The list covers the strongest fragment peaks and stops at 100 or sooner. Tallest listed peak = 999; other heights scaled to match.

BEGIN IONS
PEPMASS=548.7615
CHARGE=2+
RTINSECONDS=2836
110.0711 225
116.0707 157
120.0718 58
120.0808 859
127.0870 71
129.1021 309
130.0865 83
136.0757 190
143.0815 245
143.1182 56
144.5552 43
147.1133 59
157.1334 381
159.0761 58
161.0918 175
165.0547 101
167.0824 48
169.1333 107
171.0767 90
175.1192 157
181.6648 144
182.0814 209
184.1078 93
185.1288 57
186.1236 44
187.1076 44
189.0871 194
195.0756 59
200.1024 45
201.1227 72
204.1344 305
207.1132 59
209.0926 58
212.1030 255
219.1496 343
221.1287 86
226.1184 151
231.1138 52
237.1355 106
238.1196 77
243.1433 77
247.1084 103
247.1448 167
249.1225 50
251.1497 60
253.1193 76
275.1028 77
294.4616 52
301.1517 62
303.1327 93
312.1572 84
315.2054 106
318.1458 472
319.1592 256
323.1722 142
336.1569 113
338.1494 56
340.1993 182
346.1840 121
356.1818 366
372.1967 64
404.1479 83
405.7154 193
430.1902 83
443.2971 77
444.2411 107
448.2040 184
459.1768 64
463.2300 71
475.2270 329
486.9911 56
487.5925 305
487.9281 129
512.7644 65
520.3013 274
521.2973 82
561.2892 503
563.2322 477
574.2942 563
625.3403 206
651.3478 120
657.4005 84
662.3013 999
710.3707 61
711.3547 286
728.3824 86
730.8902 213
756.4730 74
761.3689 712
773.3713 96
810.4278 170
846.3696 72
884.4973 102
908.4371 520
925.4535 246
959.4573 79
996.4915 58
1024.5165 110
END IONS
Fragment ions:
y1	147.1133
y2	204.1344
y3	319.1592
y4	448.2040
y5	563.2322
y6	662.3013
y7	761.3689
y8	908.4371
b2	189.0871
b3	336.1569
y1-H2O	129.1021
y1-NH3	130.0865
y2-H2O	186.1236
y2-NH3	187.1076
y3-H2O	301.1517
y4-H2O	430.1902
b2-H2O	171.0767
b3-H2O	318.1458
a2	161.0918
immonium F	120.0808
Top candidate: STFVVDEDGK (0.99)
Modified residues: none
Calculated monoisotopic mass: 1095.5084 Da
Precursor error: +0.0 ppm
Bonds covered: 8 of 9
Protein match: Putative peroxiredoxin Rv2521 (bcp, P9WIE1)
Taxon: Mycobacterium tuberculosis
Measured neutral mass: 1095.508 Da
Apparently also in the isolation window: ALPNKPVDVHVEGNR (3+, m/z 548.97): y1 175.1192, b2 185.1288, y3 346.1840, y4 475.2270, y5 574.2942, y6 711.3547, y7 810.4278, y8 925.4535, y9 1024.5165

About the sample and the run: The sample comes from Mycobacterium tuberculosis H37Rv. Proteolysis: trypsin. Source instrument: Orbitrap Eclipse.